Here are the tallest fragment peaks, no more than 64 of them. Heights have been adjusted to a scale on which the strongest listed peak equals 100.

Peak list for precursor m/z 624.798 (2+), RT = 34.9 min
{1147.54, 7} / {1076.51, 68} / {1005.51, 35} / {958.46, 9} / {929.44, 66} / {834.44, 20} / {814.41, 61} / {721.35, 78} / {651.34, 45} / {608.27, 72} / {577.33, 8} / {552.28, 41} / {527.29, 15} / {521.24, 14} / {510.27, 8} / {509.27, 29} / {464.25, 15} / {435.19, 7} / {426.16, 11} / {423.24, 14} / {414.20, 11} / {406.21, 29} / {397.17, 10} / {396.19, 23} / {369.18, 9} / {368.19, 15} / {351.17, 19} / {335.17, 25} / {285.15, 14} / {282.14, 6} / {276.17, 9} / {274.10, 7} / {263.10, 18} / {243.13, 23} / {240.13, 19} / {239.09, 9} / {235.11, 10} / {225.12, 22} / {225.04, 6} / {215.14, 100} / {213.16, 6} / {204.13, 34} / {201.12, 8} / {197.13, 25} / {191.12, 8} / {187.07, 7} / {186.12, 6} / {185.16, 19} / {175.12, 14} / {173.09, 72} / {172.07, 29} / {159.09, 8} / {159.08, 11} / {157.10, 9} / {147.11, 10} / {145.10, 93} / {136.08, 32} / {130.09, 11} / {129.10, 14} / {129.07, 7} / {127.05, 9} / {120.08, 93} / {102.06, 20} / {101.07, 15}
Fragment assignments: y1 = 175.12, y2 = 276.17, y3 = 423.24, y4 = 552.28, y5 = 651.34, y6 = 814.41, y7 = 929.44, y8 = 1076.51, y9 = 1147.54, b2 = 173.09, b4 = 435.19, y3-NH3 = 406.21, a2 = 145.10, internal FD-CO = 235.11, internal FD = 263.10, internal FDY = 426.16, immonium E = 102.06, immonium F = 120.08, immonium Y = 136.08
Best candidate: TAFDYVEFTR (0.99)
Explained intensity: 45%
Bonds covered: 9 of 9

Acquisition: In terms of species, the sample is from Homo sapiens. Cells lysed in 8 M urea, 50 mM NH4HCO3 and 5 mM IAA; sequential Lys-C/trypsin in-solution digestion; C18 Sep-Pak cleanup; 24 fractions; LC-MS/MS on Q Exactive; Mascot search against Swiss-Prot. The data were collected using HCD fragmentation.